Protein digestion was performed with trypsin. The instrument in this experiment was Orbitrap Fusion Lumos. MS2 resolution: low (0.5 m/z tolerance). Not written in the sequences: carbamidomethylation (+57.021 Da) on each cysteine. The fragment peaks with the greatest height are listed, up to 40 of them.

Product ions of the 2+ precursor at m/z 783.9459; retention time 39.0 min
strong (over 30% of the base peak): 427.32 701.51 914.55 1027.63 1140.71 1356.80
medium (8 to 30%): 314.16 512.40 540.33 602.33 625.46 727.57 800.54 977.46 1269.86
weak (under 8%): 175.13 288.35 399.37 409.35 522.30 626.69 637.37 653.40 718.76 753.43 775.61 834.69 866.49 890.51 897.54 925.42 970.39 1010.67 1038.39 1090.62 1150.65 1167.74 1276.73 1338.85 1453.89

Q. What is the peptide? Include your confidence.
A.
  LPSEILNVVNAEIR (confidence 99%)

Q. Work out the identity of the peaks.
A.
  175.13 y1
  288.35 y2
  409.35 b4-H2O
  427.32 b4
  512.40 a5
  522.30 b5-H2O
  540.33 b5
  602.33 y5
  625.46 a6
  653.40 b6
  701.51 y6
  727.57 y13++
  800.54 y7
  866.49 b8
  897.54 y8-NH3
  914.55 y8
  1010.67 y9-NH3
  1027.63 y9
  1140.71 y10
  1150.65 b11
  1269.86 y11
  1338.85 y12-H2O
  1356.80 y12
  1453.89 y13

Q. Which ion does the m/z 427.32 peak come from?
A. The peak at m/z 427.32 comes from b4, that is, the first 4 residues (LPSE), charge 1+.

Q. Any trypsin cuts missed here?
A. None present.

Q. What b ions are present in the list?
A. b4, b5, b6, b8 and b11.

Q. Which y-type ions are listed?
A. y1, y2, y5, y6, y7, y8, y9, y10, y11, y12 and y13.